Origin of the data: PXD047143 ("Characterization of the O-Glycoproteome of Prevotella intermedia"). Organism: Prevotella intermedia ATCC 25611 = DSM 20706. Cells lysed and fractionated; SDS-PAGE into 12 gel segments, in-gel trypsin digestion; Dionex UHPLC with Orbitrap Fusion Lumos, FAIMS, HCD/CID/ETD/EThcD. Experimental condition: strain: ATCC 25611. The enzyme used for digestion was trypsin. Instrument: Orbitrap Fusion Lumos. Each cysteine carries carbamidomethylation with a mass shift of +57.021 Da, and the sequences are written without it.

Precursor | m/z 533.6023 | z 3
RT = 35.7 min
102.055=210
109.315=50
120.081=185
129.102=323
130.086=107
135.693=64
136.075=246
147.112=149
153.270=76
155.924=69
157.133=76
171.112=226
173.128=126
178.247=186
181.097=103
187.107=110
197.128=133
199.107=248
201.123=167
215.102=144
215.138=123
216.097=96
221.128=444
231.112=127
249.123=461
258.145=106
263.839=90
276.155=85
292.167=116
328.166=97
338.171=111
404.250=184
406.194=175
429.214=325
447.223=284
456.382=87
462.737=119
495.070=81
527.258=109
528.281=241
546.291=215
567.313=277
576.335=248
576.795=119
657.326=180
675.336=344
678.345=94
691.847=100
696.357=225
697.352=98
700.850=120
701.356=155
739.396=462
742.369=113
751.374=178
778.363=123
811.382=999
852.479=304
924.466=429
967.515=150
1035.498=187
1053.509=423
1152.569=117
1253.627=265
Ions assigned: y(1) (147.112); y(2) (276.155); y(3) (404.250); y(4) (567.313); y(5) (696.357); y(6) (811.382); y(6) 2+ (406.194); y(7) (924.466); y(7) 2+ (462.737); y(8) (1053.509); y(8) 2+ (527.258); y(9) (1152.569); y(9) 2+ (576.795); y(10) (1253.627); y(11) 2+ (700.850); y(12) 2+ (751.374); b(2) (199.107); b(4) (447.223); b(5) (546.291); b(6) (675.336); y(1)-H2O (129.102); y(1)-NH3 (130.086); y(2)-H2O (258.145); y(5)-H2O (678.345); y(8)-H2O (1035.498); y(11)-H2O 2+ (691.847); y(12)-H2O 2+ (742.369); b(2)-H2O (181.097); b(3)-H2O (328.166); b(4)-H2O (429.214); b(5)-H2O (528.281); b(6)-H2O (657.326); a(2) (171.112); int(TV-CO) (173.128); int(TV) (201.123); int(TF-CO) (221.128); int(TF-H2O) (231.112); int(TF) (249.123); int(YK) (292.167); imm(E) (102.055); imm(F) (120.081); imm(Y) (136.075); y(11) 2+ iso1 (701.356)
Interpretation: PTFTVEIDEYKEK
Estimated probability: 99%
Modifications: none; Theoretical neutral mass: 1597.7876 Da; Precursor mass error: -1.6 ppm; Bonds covered: 12 of 12; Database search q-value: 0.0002; Residues whose order the peaks leave open: none